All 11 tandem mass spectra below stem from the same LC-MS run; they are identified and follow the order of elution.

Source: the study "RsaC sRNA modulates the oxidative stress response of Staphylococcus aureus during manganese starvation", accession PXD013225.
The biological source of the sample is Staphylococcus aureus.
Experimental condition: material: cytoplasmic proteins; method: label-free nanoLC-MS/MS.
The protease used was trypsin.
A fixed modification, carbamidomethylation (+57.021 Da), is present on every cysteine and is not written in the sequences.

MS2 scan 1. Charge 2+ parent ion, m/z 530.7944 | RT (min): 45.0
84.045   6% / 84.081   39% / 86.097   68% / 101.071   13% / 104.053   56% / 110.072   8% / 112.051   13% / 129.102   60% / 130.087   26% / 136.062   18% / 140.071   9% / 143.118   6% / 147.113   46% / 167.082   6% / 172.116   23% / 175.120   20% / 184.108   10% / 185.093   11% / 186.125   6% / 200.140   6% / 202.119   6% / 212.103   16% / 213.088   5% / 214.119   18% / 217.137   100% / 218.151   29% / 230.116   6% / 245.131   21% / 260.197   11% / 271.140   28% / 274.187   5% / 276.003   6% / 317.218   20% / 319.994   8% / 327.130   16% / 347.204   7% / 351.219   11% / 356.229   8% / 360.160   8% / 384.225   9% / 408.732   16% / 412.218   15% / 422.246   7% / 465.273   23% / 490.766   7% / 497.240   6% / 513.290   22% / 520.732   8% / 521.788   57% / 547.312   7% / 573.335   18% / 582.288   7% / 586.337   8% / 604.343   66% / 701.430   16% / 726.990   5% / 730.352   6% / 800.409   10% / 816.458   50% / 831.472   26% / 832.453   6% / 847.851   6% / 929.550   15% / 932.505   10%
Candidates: {"MLDKNQLAK": "almost certain"}
Theoretical neutral mass: 1059.5747 Da
Bonds covered: 7 of 8
Fragment assignments: Q-NH3 immonium at 84.045, K-NH3 immonium at 84.081, L/I immonium at 86.097, Q immonium at 101.071, M immonium at 104.053, y1-H2O at 129.102, y1-NH3 at 130.087, y1 at 147.113, y2-H2O at 200.140, a2 at 217.137, y2 at 218.151, b2 at 245.131, y6^2+ at 351.219, b3 at 360.160, y7^2+ at 408.732, y8^2+ at 465.273, precursor-H2O^2+ at 521.788, y5 at 573.335, y6 at 701.430, b6 at 730.352, y7 at 816.458, y8 at 929.550

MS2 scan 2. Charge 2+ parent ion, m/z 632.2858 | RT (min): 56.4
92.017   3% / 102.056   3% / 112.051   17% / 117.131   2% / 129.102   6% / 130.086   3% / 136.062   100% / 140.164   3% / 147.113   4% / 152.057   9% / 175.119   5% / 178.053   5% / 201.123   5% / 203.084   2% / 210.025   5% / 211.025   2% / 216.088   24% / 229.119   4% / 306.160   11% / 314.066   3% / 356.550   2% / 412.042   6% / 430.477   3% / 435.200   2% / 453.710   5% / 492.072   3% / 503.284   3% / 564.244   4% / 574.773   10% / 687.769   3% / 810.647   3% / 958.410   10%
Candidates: {"DIERADEEMR": "almost certain"}
Theoretical neutral mass: 1262.5561 Da
Bonds covered: 7 of 9
Fragment assignments: E immonium at 102.056, y1 at 175.119, a2 at 201.123, b2 at 229.119, y2 at 306.160, y3 at 435.200, y7^2+ at 453.710, y4 at 564.244, y9^2+ at 574.773, b8 at 958.410

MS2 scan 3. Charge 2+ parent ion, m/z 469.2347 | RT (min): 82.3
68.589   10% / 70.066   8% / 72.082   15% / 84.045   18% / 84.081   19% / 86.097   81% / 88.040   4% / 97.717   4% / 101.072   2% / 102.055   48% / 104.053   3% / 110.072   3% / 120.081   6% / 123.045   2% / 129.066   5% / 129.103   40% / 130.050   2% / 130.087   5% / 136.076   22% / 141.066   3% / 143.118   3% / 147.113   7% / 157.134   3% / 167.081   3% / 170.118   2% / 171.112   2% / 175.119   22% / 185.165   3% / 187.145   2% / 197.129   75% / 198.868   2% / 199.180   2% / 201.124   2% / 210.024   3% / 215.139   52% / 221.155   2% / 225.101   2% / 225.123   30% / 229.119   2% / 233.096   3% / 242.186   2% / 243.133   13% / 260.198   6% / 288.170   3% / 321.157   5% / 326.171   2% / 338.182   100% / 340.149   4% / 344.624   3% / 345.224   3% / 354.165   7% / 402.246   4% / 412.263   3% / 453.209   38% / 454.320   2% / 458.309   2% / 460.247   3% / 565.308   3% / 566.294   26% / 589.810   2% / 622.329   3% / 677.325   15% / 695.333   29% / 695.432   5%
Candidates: {"ELELDYR": "almost certain"}
Theoretical neutral mass: 936.4553 Da
Bonds covered: 5 of 6
Fragment assignments: E-H2O immonium at 84.045, L/I immonium at 86.097, D immonium at 88.040, a1 at 102.055, Y immonium at 136.076, y1 at 175.119, internal LD-CO at 201.124, a2 at 215.139, b2-H2O at 225.123, internal LD at 229.119, b2 at 243.133, y2-NH3 at 321.157, y2 at 338.182, b3-H2O at 354.165, y3 at 453.209, y4 at 566.294, y5-H2O at 677.325, y5 at 695.333

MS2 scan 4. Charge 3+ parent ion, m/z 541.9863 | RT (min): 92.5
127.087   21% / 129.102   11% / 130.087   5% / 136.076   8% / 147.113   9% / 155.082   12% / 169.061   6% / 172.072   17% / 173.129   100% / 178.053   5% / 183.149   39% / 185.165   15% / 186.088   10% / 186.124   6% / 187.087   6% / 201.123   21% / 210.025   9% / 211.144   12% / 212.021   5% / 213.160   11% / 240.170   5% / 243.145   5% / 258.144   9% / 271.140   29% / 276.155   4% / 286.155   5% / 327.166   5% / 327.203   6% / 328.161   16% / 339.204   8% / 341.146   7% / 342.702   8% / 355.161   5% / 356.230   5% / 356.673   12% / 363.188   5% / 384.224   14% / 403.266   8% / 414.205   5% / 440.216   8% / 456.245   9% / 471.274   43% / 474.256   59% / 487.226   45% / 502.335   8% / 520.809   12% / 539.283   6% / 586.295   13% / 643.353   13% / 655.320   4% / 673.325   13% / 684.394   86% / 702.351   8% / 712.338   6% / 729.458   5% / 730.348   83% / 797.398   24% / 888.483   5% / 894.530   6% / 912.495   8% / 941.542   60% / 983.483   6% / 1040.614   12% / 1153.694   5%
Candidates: {"SLGNVIVPDQVVKQK": "almost certain"}
Theoretical neutral mass: 1622.9356 Da
Bonds covered: 9 of 14
Fragment assignments: y1-H2O at 129.102, y1-NH3 at 130.087, y1 at 147.113, a2 at 173.129, b2 at 201.123, b3 at 258.144, internal GNV at 271.140, internal NVI at 327.203, internal PDQ at 341.146, b4-NH3 at 355.161, internal VKQ at 356.230, internal LGNV at 384.224, y3 at 403.266, internal VPDQ at 440.216, y8^2+ at 471.274, y4 at 502.335, y9^2+ at 520.809, internal PDQVV at 539.283, y6 at 729.458, y8 at 941.542, y9 at 1040.614, y10 at 1153.694
Likely also present: RSGADVSGPIPLPTEK, 3+, precursor 541.96. Ions: y2 at 276.155, y4 at 474.256, b5 at 487.226, b6 at 586.295, b7 at 673.325, y6 at 684.394, b8 at 730.348, y8 at 894.530

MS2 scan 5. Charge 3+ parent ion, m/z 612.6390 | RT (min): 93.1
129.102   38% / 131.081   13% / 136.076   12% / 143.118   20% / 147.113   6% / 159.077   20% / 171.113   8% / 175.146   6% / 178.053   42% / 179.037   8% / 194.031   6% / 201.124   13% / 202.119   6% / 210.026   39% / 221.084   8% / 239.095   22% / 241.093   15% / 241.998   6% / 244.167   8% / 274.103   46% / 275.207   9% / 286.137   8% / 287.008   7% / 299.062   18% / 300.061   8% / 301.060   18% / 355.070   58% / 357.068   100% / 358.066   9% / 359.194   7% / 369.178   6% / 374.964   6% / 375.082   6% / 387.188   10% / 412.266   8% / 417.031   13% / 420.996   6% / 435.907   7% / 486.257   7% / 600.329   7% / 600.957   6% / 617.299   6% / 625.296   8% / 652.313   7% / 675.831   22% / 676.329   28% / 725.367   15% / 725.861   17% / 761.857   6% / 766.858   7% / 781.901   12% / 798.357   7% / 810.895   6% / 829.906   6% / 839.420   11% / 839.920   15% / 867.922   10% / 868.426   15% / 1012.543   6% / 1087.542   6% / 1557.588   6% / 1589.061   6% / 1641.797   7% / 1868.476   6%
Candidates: {"TGDLVTYDKENGMHKK": "almost certain"}
Theoretical neutral mass: 1834.8883 Da
Bonds covered: 10 of 15
Fragment assignments: y1-H2O at 129.102, a2 at 131.081, Y immonium at 136.076, y1 at 147.113, b2 at 159.077, b3 at 274.103, y2 at 275.207, internal GDL at 286.137, a4 at 359.194, b4-H2O at 369.178, b4 at 387.188, y3 at 412.266, b5 at 486.257, y5 at 600.329, y10^2+ at 625.296, y11^2+ at 675.831, y11^2+ M+1 at 676.329, y12^2+ at 725.367, y13^2+ at 781.901, y14^2+ at 839.420, y14^2+ M+1 at 839.920, y15^2+ at 867.922, y15^2+ M+1 at 868.426

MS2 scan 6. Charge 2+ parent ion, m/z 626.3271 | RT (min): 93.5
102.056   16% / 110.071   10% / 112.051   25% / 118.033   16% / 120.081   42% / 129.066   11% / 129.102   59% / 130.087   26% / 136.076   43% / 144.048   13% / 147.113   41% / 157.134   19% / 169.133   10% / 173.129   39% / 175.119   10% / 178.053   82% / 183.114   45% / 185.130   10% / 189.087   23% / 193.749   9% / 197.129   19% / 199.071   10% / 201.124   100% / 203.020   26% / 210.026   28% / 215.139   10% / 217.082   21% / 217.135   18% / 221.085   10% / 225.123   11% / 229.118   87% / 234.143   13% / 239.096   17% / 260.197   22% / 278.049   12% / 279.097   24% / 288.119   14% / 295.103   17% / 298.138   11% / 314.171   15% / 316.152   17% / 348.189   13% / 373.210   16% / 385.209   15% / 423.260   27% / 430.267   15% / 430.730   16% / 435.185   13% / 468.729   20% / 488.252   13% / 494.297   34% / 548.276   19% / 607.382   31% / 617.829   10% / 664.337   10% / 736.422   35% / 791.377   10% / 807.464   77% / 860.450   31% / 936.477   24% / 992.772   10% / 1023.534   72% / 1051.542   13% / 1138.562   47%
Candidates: {"LDSEAEIAYIK": "almost certain"}
Theoretical neutral mass: 1250.6394 Da
Bonds covered: 10 of 10
Fragment assignments: E immonium at 102.056, y1-H2O at 129.102, y1-NH3 at 130.087, Y immonium at 136.076, y1 at 147.113, internal IA-CO at 157.134, internal IA at 185.130, internal SE-CO at 189.087, internal SE-H2O at 199.071, a2 at 201.124, internal SE at 217.082, b2 at 229.118, y2 at 260.197, internal SEA at 288.119, b3-H2O at 298.138, internal AEI at 314.171, b3 at 316.152, internal IAY at 348.189, internal AEIA at 385.209, y3 at 423.260, y4 at 494.297, y5 at 607.382, y6 at 736.422, y7 at 807.464, y9 at 1023.534, y10 at 1138.562

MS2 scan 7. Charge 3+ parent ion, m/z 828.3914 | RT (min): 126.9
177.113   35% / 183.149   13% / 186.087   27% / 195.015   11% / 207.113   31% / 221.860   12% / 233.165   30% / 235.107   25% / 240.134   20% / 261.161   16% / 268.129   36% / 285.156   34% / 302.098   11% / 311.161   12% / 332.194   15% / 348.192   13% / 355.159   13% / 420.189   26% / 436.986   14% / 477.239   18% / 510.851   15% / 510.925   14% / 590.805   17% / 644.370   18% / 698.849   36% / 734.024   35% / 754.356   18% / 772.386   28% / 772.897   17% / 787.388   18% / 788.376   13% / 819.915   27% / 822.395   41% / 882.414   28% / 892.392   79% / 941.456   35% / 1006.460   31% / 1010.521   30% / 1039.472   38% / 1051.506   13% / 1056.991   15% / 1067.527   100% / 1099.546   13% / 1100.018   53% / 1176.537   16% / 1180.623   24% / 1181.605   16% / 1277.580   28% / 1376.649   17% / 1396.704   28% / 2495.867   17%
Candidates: {"QGVSTEGATIYVTHFPCLNCTK": "highly likely"}
Theoretical neutral mass: 2482.1621 Da
Bonds covered: 7 of 21
Fragment assignments: b2 at 186.087, b3-NH3 at 268.129, b3 at 285.156, b4-NH3 at 355.159, b15-H2O^2+ at 787.388, precursor-H2O^3+ at 822.395, y16^2+ at 941.456, y8 at 1039.472, y19^2+ at 1100.018, y9 at 1176.537, y10 at 1277.580, y11 at 1376.649

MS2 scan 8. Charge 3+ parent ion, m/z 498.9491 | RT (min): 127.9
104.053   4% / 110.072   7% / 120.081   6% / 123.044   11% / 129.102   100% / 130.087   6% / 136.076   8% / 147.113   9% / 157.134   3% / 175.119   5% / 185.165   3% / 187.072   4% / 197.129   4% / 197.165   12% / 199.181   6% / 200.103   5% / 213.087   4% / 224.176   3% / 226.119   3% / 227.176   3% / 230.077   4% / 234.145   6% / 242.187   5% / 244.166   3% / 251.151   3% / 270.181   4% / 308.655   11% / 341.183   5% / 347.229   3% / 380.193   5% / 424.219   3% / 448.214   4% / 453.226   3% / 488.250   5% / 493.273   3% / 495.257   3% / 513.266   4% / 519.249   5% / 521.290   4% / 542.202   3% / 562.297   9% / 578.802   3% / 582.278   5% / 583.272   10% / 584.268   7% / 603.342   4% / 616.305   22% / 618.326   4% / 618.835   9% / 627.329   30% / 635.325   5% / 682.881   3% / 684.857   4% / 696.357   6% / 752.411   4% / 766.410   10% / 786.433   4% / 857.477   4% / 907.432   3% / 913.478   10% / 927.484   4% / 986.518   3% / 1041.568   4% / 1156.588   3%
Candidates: {"KIPDKFYQQLSK": "almost certain"}
Theoretical neutral mass: 1493.8242 Da
Bonds covered: 9 of 11
Fragment assignments: F immonium at 120.081, y1-H2O at 129.102, y1-NH3 at 130.087, Y immonium at 136.076, y1 at 147.113, b2-H2O at 224.176, y2 at 234.145, b2 at 242.187, internal PDK at 341.183, y3 at 347.229, internal PDKF at 488.250, precursor-NH3^3+ at 493.273, y8^2+ at 521.290, y9^2+ at 578.802, y5 at 603.342, y10-H2O^2+ at 618.326, y10^2+ at 627.329, y6 at 766.410, y7 at 913.478, y8 at 1041.568, y9 at 1156.588
Likely also present: MKLHELKPAEGSR, 3+, precursor 499.27. Ions: y1 at 175.119, y4 at 448.214, y5 at 519.249, y6 at 616.305, b6 at 752.411

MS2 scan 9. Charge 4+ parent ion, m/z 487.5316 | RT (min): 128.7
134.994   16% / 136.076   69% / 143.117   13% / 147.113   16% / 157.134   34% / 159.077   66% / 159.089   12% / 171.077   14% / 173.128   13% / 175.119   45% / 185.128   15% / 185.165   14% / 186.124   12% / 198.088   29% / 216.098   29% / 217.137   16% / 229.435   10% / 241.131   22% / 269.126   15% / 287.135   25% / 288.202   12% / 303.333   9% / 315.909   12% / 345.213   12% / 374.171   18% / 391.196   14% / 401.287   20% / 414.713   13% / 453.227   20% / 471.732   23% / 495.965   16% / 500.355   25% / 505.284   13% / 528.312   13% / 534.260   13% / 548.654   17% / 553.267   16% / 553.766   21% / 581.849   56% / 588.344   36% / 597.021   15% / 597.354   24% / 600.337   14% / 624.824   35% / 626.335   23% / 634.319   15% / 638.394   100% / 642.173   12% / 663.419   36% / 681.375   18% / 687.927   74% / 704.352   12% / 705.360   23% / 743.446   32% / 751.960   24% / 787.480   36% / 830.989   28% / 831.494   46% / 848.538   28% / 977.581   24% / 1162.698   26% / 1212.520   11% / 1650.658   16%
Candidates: {"SAGASAQVLGKEGKYVLIR": "almost certain"}
Theoretical neutral mass: 1946.0949 Da
Bonds covered: 15 of 18
Fragment assignments: Y immonium at 136.076, b2 at 159.077, y1 at 175.119, internal GK at 186.124, b3-H2O at 198.088, b3 at 216.098, b4-H2O at 269.126, b4 at 287.135, y2 at 288.202, b5 at 374.171, y3 at 401.287, y4 at 500.355, y10^2+ at 581.849, y17^3+ at 597.021, y17^3+ M+1 at 597.354, y11^2+ at 638.394, y5 at 663.419, y12^2+ at 687.927, y13-NH3^2+ at 743.446, y13^2+ at 751.960, y14^2+ at 787.480, y15^2+ at 830.989, y15^2+ M+1 at 831.494, y7 at 848.538, y8 at 977.581, y10 at 1162.698

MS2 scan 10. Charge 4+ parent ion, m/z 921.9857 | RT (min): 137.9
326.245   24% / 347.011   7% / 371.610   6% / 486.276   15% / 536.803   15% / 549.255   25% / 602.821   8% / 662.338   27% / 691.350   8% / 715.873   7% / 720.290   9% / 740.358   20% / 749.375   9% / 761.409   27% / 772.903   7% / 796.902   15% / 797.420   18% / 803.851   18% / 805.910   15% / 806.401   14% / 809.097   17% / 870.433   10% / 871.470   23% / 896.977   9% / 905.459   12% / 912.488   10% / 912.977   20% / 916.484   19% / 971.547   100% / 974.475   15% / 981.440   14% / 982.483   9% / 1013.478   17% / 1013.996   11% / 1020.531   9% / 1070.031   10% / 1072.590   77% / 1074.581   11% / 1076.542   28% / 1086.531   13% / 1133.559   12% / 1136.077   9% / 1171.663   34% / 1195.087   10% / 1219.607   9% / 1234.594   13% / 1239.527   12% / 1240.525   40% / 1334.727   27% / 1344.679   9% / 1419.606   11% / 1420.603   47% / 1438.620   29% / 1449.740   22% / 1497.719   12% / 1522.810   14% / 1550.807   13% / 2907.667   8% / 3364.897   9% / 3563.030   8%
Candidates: {"IVLPEGEDERVLTAATQLQATDYVTPIVLGDETK": "highly likely"}
Theoretical neutral mass: 3683.9146 Da
Bonds covered: 12 of 33
Fragment assignments: b3 at 326.245, y9^2+ at 486.276, y10^2+ at 536.803, y5 at 549.255, y6 at 662.338, y7 at 761.409, y9 at 971.547, b9 at 982.483, y10 at 1072.590, y11 at 1171.663, y12 at 1334.727, y13 at 1449.740, b14 at 1522.810, y14 at 1550.807

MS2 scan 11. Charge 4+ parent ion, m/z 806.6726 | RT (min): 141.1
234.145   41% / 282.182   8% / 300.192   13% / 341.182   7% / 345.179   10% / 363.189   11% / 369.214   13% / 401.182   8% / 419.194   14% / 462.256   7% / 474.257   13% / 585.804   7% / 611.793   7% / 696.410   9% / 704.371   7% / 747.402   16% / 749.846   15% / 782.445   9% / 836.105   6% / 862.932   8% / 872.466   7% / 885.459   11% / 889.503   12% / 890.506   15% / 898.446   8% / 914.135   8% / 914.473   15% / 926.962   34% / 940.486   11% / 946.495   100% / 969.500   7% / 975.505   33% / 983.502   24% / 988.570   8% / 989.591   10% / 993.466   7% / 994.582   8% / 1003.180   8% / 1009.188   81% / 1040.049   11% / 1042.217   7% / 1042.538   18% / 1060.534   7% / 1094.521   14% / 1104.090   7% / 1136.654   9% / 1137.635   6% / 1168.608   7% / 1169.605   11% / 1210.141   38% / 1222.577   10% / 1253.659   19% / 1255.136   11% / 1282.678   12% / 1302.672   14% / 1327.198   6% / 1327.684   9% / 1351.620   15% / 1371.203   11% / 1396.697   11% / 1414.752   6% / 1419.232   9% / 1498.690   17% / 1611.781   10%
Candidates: {"VVTSPSFSPDKILGAILFEQTMDREVESK": "almost certain"}
Theoretical neutral mass: 3222.6482 Da
Bonds covered: 24 of 28
Fragment assignments: y2 at 234.145, b3-H2O at 282.182, b3 at 300.192, internal PDK at 341.182, y3-H2O at 345.179, y3 at 363.189, b4-H2O at 369.214, internal DRE at 401.182, internal SPSF at 419.194, y4 at 462.256, y10^2+ at 611.793, y6 at 747.402, y12^2+ at 749.846, y22^3+ at 836.105, y14^2+ at 862.932, y15^2+ at 898.446, y24^3+ at 914.135, y24^3+ M+1 at 914.473, y16^2+ at 926.962, y25^3+ at 946.495, y26^3+ at 975.505, y17^2+ at 983.502, y8 at 993.466, y27^3+ at 1009.188, y18^2+ at 1040.049, y28^3+ at 1042.217, y9 at 1094.521, y19^2+ at 1104.090, y21^2+ at 1210.141, y10 at 1222.577, y22^2+ at 1253.659, y23^2+ at 1327.198, y11 at 1351.620, y25^2+ at 1419.232, y12 at 1498.690, y13 at 1611.781